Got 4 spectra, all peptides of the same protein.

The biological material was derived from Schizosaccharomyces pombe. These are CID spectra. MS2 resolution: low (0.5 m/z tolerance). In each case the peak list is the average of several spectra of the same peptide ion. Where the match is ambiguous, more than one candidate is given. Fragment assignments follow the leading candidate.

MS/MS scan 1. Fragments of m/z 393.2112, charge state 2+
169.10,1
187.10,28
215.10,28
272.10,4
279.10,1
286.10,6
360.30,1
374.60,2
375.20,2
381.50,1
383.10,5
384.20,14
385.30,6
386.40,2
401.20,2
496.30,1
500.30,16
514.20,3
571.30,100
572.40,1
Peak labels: y5 571.30 | a2 187.10 | b2 215.10 | y4 500.30 | p-H2O++ 384.20 | b3 286.10 | b4-H2O 383.10 | y2 272.10 | b5 514.20 | b4 401.20 | y5 13C 572.40
Sequence: DVADLPR
Posterior probability: 98%
Other possibilities: none close

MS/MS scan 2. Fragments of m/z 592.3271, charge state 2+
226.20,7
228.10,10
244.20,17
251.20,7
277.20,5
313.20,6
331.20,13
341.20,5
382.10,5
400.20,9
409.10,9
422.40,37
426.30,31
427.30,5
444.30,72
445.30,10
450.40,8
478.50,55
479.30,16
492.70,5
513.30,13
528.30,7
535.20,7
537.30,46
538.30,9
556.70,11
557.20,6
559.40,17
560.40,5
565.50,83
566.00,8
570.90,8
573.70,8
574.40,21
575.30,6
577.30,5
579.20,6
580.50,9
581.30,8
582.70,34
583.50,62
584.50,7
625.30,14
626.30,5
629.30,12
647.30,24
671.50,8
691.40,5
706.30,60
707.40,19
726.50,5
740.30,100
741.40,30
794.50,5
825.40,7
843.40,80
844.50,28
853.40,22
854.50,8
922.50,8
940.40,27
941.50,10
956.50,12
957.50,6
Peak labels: b7 740.30 | y7 843.40 | y4 444.30 | p-H2O++ 583.50 | y6 706.30 | y7++ 422.40 | b7 13C 741.40 | y7 13C 844.50 | b9 940.40 | b8 853.40 | y6 13C 707.40 | y2 244.20 | y5 559.40 | b6 625.30 | y3 331.20 | y8 956.50 | y4 13C 445.30 | b9 13C 941.50 | b3 228.10 | b9-H2O 922.50 | b8 13C 854.50 | y2-H2O 226.20 | y8 13C 957.50 | b6 13C 626.30 | y5 13C 560.40 | b4 341.20
Sequence: GGIIHFDISPK
Posterior probability: 99%
Other possibilities: none close

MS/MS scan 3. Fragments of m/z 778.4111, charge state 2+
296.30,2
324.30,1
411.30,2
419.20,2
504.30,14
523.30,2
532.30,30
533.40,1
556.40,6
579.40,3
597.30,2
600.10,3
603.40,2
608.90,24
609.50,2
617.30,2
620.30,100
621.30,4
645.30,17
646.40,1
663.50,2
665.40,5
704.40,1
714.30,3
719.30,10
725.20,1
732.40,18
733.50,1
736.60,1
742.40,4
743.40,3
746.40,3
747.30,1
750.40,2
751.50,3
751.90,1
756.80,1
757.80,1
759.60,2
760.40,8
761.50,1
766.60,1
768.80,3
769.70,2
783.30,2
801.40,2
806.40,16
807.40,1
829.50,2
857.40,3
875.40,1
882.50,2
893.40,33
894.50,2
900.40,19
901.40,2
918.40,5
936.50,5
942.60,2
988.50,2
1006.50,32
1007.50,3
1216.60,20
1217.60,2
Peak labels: y5 620.30 | y8 893.40 | y9 1006.50 | b5-H2O 532.30 | y11++ 608.90 | y11 1216.60 | b7-H2O 732.40 | b6-H2O 645.30 | y7 806.40 | y6 719.30 | b9-H2O 918.40 | y12++ 665.40 | b9 936.50 | y5 13C 621.30 | y9 13C 1007.50 | y8 13C 894.50 | y11 13C 1217.60 | b7-H2O 13C 733.50 | b5-H2O 13C 533.40 | y7 13C 807.40 | b6-H2O 13C 646.40
Sequence: EPIPILSSVPSM[Oxidation]NR
Posterior probability: 99%
Other possibilities: none close

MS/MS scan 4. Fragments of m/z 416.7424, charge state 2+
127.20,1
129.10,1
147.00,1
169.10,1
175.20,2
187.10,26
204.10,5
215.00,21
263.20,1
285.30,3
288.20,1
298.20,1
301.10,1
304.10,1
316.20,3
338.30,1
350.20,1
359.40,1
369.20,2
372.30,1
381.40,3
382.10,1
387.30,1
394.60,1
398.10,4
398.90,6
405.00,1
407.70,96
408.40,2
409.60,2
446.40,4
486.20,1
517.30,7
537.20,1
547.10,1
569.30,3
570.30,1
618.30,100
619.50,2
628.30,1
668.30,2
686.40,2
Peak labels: y6 618.30 | p-H2O++ 407.70 | a2 187.10 | b2 215.00 | y5 517.30 | y4 446.40 | b3 316.20
Sequence: DVTASVLK
Posterior probability: 98%
Other possibilities: none close

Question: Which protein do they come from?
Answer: Acetolactate synthase, mitochondrial (ilv1, P36620).

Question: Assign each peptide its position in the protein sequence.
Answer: DVADLPR (217-223), DVTASVLK (247-254), EPIPILSSVPSMNR (255-268), GGIIHFDISPK (397-407).

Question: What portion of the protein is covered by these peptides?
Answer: Residues covered: 40; residues in the protein: 669; coverage: 6%.